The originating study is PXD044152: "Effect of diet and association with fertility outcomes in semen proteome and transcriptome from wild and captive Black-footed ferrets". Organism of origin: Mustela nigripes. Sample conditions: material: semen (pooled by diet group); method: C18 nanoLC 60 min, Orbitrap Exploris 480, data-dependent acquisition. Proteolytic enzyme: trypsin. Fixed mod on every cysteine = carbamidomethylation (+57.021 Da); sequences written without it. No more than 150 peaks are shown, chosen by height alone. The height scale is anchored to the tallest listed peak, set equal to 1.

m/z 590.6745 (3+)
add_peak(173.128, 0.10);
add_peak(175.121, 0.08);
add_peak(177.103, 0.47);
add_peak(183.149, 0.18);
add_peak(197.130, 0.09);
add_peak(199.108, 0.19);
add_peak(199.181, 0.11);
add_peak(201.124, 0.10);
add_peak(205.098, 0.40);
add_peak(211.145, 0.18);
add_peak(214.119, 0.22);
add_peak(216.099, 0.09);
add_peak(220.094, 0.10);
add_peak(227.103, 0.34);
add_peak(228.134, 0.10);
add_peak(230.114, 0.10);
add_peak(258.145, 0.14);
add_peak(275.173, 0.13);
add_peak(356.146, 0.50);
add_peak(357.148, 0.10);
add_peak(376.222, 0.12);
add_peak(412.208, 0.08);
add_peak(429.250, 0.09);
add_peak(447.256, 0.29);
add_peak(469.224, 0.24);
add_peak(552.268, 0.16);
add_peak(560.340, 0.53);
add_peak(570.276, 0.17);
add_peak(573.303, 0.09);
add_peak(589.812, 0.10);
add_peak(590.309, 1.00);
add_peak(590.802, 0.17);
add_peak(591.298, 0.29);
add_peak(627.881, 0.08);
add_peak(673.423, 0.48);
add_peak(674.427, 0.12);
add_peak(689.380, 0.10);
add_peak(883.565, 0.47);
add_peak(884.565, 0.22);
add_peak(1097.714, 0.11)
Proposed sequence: GFLPEELTPLILATQK - 99%
PTMs: none; Molecular formula: C83H136N18O24; Monoisotopic mass: 1768.9975 Da; Share of listed intensity explained: 62%; Cleavages seen: 8 of 15
Peaks accounted for: y5 at 560.340, PEE internal at 356.146, y6 at 673.423, y8 at 883.565, a2 at 177.103, b2 at 205.098, PE internal at 227.103, y4 at 447.256, y8 13C at 884.565, TP internal at 199.108, LP-CO internal at 183.149, LP internal at 211.145, PEELT internal at 570.276, y2-NH3 at 258.145, y2 at 275.173, y6 13C at 674.427, y3 at 376.222, y10 at 1097.714, PEE internal 13C at 357.148, TQ internal at 230.114, y4-H2O at 429.250